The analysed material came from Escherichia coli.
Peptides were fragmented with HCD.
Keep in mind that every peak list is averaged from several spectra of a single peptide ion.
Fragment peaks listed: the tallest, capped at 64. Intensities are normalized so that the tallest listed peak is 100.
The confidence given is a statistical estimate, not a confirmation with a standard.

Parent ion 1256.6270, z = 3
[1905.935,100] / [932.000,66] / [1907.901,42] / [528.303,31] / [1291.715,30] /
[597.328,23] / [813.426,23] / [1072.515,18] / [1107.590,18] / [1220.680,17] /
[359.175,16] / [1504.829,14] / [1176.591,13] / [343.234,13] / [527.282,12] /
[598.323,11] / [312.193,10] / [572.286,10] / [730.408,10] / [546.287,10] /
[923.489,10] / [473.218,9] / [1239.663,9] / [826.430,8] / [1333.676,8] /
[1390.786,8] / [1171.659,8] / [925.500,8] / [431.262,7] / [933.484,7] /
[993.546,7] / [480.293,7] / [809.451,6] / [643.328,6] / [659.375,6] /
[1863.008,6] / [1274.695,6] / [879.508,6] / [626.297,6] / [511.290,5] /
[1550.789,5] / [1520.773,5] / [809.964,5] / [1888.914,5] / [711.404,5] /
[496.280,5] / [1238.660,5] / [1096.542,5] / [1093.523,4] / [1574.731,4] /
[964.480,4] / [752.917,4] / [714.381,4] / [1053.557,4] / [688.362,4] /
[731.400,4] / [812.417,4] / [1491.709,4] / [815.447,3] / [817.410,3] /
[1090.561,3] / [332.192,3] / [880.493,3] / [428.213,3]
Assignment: SKDVFVHFSAIQGNGFKTLAEGQNVEFEIQDGQK 90%
PTMs: none
Formula: C168H255N45O54
Calculated monoisotopic mass: 3766.8591 Da
Intensity explained: 36%
Source protein: Cold shock-like protein CspC (cspC, P0A9Y6)
Species: Escherichia coli
Order taken from the database: S1-H7, F8-G13, N14-K17, T18-E21, G22-V25, I29-D31, G32-K34
Marked peaks: 332.192: y3, 343.234: KTL internal, 688.362: y6, 813.426: b7, 817.410: y7, 923.489: b17-17^2+, 932.000: b17^2+, 964.480: y8, 1093.523: y9, 1176.591: y21^2+, 1491.709: y13, 1863.008: b17, 1888.914: y17-17, 1905.935: y17